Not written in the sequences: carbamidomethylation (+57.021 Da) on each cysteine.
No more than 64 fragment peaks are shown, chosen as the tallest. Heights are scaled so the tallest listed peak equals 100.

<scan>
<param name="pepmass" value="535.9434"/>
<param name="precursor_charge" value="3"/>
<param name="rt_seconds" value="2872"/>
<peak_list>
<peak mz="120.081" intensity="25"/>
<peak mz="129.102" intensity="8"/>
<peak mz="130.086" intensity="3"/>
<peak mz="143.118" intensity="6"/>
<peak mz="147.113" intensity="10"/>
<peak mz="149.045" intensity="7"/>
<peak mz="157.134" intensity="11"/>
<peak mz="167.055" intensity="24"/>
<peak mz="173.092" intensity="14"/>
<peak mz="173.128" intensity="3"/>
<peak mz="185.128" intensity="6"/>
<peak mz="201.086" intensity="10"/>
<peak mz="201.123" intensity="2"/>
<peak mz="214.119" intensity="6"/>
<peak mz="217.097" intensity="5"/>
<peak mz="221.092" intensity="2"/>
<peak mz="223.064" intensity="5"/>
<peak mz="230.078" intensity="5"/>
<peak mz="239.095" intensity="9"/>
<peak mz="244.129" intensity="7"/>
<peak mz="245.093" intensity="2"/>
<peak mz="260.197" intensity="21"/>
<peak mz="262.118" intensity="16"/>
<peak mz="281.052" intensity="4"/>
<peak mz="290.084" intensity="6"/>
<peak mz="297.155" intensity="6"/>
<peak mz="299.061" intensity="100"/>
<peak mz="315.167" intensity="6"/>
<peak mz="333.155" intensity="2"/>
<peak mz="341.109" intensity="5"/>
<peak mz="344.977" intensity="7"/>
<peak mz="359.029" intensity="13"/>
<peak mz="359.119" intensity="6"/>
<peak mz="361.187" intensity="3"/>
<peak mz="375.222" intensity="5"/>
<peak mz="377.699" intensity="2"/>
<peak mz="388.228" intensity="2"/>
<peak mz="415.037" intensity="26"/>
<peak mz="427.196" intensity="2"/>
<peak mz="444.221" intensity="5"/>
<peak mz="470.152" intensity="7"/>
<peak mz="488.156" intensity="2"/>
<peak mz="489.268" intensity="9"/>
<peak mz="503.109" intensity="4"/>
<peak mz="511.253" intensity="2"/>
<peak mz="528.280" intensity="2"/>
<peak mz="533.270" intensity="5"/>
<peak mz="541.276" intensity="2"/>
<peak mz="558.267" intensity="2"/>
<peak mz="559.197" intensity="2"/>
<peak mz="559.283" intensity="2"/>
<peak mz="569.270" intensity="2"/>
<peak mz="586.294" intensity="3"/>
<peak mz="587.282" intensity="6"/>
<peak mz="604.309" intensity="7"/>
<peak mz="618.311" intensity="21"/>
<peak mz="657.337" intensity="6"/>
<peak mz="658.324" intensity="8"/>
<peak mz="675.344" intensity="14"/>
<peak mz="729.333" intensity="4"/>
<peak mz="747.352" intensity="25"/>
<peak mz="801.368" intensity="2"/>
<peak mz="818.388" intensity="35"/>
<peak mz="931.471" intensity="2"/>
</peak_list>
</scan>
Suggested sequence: FNVTAAALAEENDLK
Match probability: 99%
Elemental formula: C70H112N18O25; Calculated mass: 1604.8046 Da; Intensity explained: 56%; Bonds covered: 12 of 14; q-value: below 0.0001; Taxon: Caulobacter vibrioides; Precursor neutral mass: 1604.808 Da; Order taken from the database: F1-N2, T4-A5
Assignments: 818.388 [y7]; 120.081 [F immonium]; 747.352 [y6]; 618.311 [y5]; 260.197 [y2]; 262.118 [b2]; 675.344 [b7]; 173.092 [internal-TA]; 157.134 [internal-AL-CO]; 147.113 [y1]; 201.086 [internal-AE]; 489.268 [y4]; 129.102 [y1-H2O]; 658.324 [b7-NH3]; 244.129 [internal-TAA]; 604.309 [b6]; 315.167 [internal-NVT]; 359.119 [internal-END]; 587.282 [b6-NH3]; 657.337 [b7-H2O]; 297.155 [internal-NVT-H2O]; 214.119 [internal-NV]; 185.128 [internal-AL]; 444.221 [b4-H2O]; 341.109 [internal-END-H2O]; 230.078 [internal-ND]; 375.222 [y3]; 533.270 [b5]; 130.086 [y1-NH3]; 586.294 [b6-H2O]; 173.128 [internal-VT-CO]; 361.187 [b3]; 931.471 [y8]; 201.123 [internal-VT]; 801.368 [y7-NH3]; 245.093 [b2-NH3]

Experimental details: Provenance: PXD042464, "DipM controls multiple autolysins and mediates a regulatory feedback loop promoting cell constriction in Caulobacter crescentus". Origin (species): Caulobacter vibrioides. Sample details: strain: NA1000 derivative; material: cells; extract: anti-FLAG co-immunoprecipitation after formaldehyde crosslinking. Digestion was done with trypsin. Data were collected with HCD fragmentation on Q Exactive Plus.